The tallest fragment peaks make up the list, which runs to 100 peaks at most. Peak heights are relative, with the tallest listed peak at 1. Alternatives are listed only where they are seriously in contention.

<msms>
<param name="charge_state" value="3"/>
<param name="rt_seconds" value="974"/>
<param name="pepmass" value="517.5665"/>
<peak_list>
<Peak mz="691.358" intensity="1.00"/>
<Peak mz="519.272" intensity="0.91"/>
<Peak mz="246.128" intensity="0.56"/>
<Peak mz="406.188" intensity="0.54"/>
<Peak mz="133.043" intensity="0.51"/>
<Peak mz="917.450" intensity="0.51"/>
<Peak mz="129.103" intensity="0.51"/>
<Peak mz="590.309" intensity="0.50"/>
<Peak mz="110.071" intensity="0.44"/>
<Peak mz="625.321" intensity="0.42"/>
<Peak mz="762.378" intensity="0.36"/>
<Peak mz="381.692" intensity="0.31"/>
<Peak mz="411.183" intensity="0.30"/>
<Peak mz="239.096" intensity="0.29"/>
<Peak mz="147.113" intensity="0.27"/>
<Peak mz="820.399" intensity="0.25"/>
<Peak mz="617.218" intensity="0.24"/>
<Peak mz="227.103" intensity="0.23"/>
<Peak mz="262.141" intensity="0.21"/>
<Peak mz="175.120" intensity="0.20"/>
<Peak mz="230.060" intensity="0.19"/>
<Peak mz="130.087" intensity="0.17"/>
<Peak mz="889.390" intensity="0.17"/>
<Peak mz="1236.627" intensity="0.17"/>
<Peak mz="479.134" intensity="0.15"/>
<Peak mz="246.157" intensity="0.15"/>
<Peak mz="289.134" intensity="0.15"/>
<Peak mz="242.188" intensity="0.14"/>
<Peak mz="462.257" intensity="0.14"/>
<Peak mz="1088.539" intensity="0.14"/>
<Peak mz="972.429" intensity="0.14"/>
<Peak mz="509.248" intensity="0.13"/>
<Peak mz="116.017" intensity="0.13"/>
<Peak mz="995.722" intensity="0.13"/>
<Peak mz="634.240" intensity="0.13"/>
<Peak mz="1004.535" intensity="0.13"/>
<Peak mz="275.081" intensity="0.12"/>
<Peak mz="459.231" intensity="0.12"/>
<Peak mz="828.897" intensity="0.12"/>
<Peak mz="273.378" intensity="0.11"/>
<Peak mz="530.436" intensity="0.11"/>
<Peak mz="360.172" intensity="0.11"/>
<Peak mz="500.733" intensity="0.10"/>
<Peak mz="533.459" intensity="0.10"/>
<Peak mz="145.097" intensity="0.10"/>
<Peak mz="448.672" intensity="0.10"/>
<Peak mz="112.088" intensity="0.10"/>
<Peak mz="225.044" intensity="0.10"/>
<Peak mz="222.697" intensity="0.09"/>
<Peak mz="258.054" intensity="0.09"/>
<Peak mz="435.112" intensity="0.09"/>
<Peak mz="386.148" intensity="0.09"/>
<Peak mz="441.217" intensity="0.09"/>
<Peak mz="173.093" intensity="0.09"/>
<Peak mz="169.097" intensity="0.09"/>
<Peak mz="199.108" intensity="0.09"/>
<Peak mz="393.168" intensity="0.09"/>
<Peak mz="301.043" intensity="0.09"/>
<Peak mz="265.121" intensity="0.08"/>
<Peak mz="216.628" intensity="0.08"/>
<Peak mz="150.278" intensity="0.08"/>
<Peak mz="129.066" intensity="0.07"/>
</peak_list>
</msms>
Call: C(+57.02)NC(+57.02)KAPETALC(+57.02)AR 0.99
Mods: carbamidomethylation on C1, carbamidomethylation on C3 and carbamidomethylation on C11
Calculated monoisotopic mass: 1549.6800 Da
Share of listed intensity explained: 42%
Backbone bonds with an ion: 10 of 12
Protein match: Apamin (P01500)
Residues: 28-40
Specificity: one end was not made by the enzyme
Residues whose order the peaks leave open: C1-N2, K4-A5
Fragment matches:
  112.088 immonium R-NH3
  133.043 a1
  175.120 y1
  246.157 y2
  258.054 b2-NH3
  275.081 b2
  360.172 int. C(+57.02)KA
  406.188 y3
  435.112 b3
  459.231 y8²⁺
  519.272 y4
  590.309 y5
  617.218 b5-NH3
  634.240 b5
  691.358 y6
  820.399 y7
  917.450 y8

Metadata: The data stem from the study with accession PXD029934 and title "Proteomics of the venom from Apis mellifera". Sample: Apis mellifera. Sample conditions: material: crude venom. Protein cleavage by trypsin. Instrument used: Q Exactive HF-X.